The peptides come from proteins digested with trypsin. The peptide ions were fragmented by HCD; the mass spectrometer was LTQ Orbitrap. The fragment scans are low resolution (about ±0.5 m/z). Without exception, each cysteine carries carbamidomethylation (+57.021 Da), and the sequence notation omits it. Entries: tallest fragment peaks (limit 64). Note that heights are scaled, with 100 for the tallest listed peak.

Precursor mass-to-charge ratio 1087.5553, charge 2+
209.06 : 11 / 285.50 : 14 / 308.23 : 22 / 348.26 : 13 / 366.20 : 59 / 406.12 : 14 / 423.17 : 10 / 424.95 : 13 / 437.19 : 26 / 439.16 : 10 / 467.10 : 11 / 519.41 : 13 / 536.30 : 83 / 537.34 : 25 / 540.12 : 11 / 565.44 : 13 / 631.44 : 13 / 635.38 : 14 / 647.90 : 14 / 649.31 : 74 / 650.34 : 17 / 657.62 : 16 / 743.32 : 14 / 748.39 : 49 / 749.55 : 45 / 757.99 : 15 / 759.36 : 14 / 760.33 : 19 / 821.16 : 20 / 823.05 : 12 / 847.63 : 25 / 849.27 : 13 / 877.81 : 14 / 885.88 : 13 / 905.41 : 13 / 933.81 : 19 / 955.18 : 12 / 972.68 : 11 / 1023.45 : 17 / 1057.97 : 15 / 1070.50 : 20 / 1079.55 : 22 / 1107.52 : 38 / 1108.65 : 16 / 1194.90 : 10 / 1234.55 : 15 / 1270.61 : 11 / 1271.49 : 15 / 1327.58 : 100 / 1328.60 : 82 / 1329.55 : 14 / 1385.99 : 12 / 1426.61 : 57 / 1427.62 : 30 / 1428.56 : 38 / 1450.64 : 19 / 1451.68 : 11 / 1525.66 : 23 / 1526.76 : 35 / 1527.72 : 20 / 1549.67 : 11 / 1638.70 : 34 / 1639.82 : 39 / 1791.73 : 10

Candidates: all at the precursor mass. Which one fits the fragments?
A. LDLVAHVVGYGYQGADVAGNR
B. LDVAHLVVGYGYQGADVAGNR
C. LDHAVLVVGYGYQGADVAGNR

C.

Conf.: 0.99
What each peak is:
759.36: y8
1107.52: y11
1270.61: y12
1327.58: y13
1426.61: y14
1525.66: y15
1638.70: y16
905.41: y18++
366.20: b3
437.19: b4
536.30: b5
649.31: b6
748.39: b7
847.63: b8
348.26: b3-H2O
1526.76: b15-NH3
631.44: y6 or b6-H2O
537.34: b5 iso1
650.34: b6 iso1
1108.65: y11 iso1
1328.60: y13 iso1
1427.62: y14 iso1
1527.72: b15-NH3 iso1
1639.82: y16 iso1